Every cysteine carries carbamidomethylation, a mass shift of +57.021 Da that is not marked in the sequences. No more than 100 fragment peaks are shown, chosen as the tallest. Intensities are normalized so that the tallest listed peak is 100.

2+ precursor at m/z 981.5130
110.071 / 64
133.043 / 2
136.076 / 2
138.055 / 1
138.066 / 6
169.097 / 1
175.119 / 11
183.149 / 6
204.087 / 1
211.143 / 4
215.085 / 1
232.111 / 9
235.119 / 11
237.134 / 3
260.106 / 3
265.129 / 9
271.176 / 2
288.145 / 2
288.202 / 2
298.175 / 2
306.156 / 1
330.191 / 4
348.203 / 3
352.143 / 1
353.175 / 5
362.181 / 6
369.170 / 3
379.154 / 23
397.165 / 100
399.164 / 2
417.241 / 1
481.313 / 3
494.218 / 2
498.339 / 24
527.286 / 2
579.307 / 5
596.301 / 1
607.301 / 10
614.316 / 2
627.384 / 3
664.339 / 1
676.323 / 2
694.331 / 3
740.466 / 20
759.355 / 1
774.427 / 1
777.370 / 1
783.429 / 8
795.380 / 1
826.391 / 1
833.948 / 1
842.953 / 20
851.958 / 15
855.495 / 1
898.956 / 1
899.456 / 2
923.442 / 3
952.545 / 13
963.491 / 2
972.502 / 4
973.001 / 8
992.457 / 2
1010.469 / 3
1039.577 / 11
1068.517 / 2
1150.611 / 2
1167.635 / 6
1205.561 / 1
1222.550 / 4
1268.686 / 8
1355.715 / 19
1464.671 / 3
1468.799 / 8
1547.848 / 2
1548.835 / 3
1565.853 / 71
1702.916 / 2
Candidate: CVHPISTQSPDLEPILR 99%
Theoretical neutral mass: 1961.0040 Da
Bonds covered: 14 of 16
Protein: Kininogen-1 (KNG1, P01042)
Location: 145-161
Species: Homo sapiens
Order not fixed by the main ion series: C1-V2, P14-I15
Identified fragments:
- 175.119: y1
- 288.202: y2
- 498.339: y4
- 627.384: y5
- 740.466: y6
- 855.495: y7
- 952.545: y8
- 1039.577: y9
- 1167.635: y10
- 1268.686: y11
- 1355.715: y12
- 1468.799: y13
- 1565.853: y14
- 783.429: y14^2
- 1702.916: y15
- 851.958: y15^2
- 260.106: b2
- 397.165: b3
- 494.218: b4
- 607.301: b5
- 694.331: b6
- 795.380: b7
- 923.442: b8
- 1010.469: b9
- 1222.550: b11
- 1464.671: b13
- 271.176: y2-NH3
- 481.313: y4-NH3
- 1150.611: y10-NH3
- 1547.848: y14-H2O
- 1548.835: y14-NH3
- 774.427: y14-H2O^2
- 842.953: y15-H2O^2
- 379.154: b3-H2O
- 676.323: b6-H2O
- 777.370: b7-H2O
- 992.457: b9-H2O
- 133.043: a1
- 232.111: a2
- 369.170: a3
- 579.307: a5
- 972.502: prec-H2O^2
- 973.001: prec-NH3^2
- 183.149: internal PI-CO
- 211.143: internal PI
- 235.119: internal HP
- 237.134: internal VH
- 298.175: internal PIS
- 348.203: internal HPI
- 527.286: internal PISTQ
- 614.316: internal PISTQS
- 110.071: imm H

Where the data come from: The sample comes from Homo sapiens. Fragmentation technique: HCD.